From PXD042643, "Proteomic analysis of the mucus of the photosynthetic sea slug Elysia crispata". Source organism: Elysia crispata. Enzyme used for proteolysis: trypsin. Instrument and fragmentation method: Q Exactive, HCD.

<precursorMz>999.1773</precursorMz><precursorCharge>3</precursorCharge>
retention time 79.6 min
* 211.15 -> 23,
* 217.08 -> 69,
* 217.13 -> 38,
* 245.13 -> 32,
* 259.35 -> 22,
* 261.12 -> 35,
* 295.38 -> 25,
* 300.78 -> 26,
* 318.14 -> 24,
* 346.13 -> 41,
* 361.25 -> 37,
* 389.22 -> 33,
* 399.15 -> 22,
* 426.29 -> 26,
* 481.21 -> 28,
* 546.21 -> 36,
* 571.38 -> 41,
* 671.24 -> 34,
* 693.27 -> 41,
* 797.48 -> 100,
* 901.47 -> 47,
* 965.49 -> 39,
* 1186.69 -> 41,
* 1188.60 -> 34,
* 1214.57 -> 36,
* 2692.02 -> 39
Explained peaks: 361.25 y3 | 571.38 y5 | 797.48 y7 | 217.08 b2 | 346.13 b3 | 546.21 b5 | 693.27 b6 | 399.15 b4-H2O | 389.22 int(LM[Oxidation]K)
Possible peptides:
* SEEAEFYKDLLDQLELM[Oxidation]KPEPITIK 90%
Molecular formula: C135H215N29O45S
Mass error: -1.6 ppm
Bond coverage: 7 of 24
Source protein: Uncharacterized protein (RRG08_050156, A0AAE1ADZ3)
Location: 94-118
Precursor neutral mass: 2994.510 Da